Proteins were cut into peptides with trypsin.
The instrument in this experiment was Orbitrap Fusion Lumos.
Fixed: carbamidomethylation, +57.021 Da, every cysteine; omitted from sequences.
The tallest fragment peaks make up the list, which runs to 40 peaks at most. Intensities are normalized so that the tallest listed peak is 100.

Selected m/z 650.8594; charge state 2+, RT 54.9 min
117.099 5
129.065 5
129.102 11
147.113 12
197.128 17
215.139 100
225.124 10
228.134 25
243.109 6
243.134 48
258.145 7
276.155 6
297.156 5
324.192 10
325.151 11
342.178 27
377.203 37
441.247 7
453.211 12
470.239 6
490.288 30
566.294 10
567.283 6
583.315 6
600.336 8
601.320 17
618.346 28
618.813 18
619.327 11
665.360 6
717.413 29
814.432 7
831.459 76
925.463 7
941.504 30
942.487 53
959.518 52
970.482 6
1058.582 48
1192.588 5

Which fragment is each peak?
147.113 = y1 +K | 276.155 = y2 +E | 377.203 = y3 +T | 490.288 = y4 +I | 618.346 = y5 +Q | 717.413 = y6 +V | 831.459 = y7 +N | 959.518 = y8 +Q | 1058.582 = y9 +V | 243.134 = b2 +EI | 129.102 = y1-H2O | 258.145 = y2-H2O | 600.336 = y5-H2O | 601.320 = y5-NH3 | 814.432 = y7-NH3 | 941.504 = y8-H2O | 942.487 = y8-NH3 | 225.124 = b2-H2O | 324.192 = b3-H2O | 566.294 = b5-H2O | 567.283 = b5-NH3 | 665.360 = b6-H2O | 215.139 = a2 | 228.134 = int(VQ) | 243.109 = int(QN) | 342.178 = int(VQN) | 441.247 = int(VQNV) | 470.239 = int(QNVQ)

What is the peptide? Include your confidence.
EIVQNVQITEK - almost certain

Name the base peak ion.
For m/z 215.139, the assignment is a2: the first 2 residues (EI), charge 1+, minus CO.